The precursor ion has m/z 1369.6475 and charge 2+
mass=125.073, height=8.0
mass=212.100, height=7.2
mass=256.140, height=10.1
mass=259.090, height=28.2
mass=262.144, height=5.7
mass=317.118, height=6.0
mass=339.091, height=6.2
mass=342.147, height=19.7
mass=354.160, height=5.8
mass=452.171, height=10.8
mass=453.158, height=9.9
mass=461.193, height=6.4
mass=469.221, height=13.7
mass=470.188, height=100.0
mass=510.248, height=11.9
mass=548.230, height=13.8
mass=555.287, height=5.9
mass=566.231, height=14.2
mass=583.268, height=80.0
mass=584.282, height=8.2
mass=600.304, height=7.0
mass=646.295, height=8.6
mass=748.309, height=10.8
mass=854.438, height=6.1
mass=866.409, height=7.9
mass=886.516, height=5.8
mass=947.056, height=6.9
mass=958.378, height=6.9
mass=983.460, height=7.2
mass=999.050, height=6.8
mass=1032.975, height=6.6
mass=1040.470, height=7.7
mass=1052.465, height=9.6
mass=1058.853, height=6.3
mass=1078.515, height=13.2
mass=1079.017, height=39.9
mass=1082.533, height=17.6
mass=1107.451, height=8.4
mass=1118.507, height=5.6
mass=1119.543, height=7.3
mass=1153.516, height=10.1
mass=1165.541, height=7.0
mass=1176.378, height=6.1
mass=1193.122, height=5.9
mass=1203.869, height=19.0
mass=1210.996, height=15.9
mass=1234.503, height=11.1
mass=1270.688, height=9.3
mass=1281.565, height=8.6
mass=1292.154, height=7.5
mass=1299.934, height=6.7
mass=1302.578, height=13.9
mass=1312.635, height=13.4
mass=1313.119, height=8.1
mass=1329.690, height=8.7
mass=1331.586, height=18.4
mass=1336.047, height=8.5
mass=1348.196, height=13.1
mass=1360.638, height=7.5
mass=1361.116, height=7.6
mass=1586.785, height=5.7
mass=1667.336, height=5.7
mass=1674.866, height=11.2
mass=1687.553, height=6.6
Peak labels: no assignments
Sequence: unidentified

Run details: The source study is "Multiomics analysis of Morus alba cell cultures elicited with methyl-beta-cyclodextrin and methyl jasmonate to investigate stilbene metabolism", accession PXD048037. Sample organism: Morus alba. The sample: material: suspension culture cells; extract: total protein, phenol extraction, tryptic digest. The protein sample was treated with trypsin for digestion. The instrument was 6550 iFunnel Q-TOF LC/MS, and the fragmentation method was CID.